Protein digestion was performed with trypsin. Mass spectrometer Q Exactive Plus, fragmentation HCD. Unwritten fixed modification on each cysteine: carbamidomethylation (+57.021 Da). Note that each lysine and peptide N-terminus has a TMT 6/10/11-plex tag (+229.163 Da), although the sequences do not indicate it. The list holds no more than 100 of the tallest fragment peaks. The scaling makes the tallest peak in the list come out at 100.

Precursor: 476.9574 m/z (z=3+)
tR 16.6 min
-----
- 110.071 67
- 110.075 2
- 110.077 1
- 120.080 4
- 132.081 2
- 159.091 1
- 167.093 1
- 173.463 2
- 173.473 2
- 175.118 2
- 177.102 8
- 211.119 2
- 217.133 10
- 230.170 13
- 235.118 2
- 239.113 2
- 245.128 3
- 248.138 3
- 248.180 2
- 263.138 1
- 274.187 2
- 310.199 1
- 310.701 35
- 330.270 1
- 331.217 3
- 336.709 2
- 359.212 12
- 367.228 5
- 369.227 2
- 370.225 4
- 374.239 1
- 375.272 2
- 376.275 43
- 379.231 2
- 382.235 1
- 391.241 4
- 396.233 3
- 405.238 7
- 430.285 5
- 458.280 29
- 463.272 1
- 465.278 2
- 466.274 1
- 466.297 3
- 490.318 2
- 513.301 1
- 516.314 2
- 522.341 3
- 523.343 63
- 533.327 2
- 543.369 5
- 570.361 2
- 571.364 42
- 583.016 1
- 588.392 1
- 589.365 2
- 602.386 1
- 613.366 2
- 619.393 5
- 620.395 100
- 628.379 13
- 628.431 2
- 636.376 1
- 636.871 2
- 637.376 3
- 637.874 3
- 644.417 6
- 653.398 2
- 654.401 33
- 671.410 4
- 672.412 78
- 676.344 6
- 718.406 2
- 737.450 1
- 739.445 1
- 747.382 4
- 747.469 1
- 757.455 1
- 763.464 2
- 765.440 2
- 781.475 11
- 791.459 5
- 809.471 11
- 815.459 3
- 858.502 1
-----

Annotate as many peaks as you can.
y1+ +K at 376.275, y2+ +F at 523.343, y3+ +P at 620.395, y3++ at 310.701, y4+ +H at 757.455, y4++ at 379.231, y5+ +T at 858.502, b1+ +E at 359.212, b2+ +V at 458.280, b3+ +I at 571.364, b4+ +T at 672.412, b5+ +H at 809.471, b5++ at 405.238, y3-H2O+ at 602.386, y4-H2O+ at 739.445, b4-H2O+ at 654.401, b5-H2O+ at 791.459, b5-H2O++ at 396.233, a1+ at 331.217, a2+ at 430.285, a3+ at 543.369, a4+ at 644.417, a5+ at 781.475, int. TH-CO at 211.119, int. PF-CO at 217.133, int. HP at 235.118, int. TH at 239.113, int. PF at 245.128, imm H at 110.071, imm F at 120.080, intact tag at 230.170

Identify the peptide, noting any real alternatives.
EVITHPFK
P(correct): 0.99
Lower-ranked matches: none close

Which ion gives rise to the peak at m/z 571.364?
m/z 571.364: b3+, the first 3 residues (EVI), charge 1+.

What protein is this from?
Integral membrane protein (CTHT_0071310, G0SFL8, Chaetomium thermophilum), residues 56 to 63.